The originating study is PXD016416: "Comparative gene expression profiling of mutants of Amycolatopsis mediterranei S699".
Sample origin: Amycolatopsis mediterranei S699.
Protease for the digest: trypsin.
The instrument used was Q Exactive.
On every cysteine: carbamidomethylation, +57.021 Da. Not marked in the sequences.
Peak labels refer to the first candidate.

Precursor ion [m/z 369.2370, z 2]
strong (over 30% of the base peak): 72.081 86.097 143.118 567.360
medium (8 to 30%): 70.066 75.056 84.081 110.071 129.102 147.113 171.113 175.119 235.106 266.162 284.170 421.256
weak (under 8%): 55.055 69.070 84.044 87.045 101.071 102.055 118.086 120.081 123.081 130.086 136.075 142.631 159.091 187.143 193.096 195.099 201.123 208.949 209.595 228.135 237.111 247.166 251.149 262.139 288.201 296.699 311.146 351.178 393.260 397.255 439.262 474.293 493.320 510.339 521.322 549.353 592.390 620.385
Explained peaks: y1 (147.113) | y2 (284.170) | y3 (397.255) | y4 (510.339) | y5 (567.360) | b2 (171.113) | b3 (228.135) | y1-H2O (129.102) | y1-NH3 (130.086) | y2-H2O (266.162) | a2 (143.118) | int. LH (251.149) | int. GLLH (421.256) | immonium K-NH3 (84.081) | immonium L/I (86.097) | immonium H (110.071)
Candidate sequences:
1) GIGLLHK (confidence 0.98)
Molecular formula: C34H60N10O8
Error: -0.2 ppm
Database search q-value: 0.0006
Protein's organism: Amycolatopsis mediterranei
Precursor neutral mass: 736.459 Da
Residues the ladder does not order: G1-I2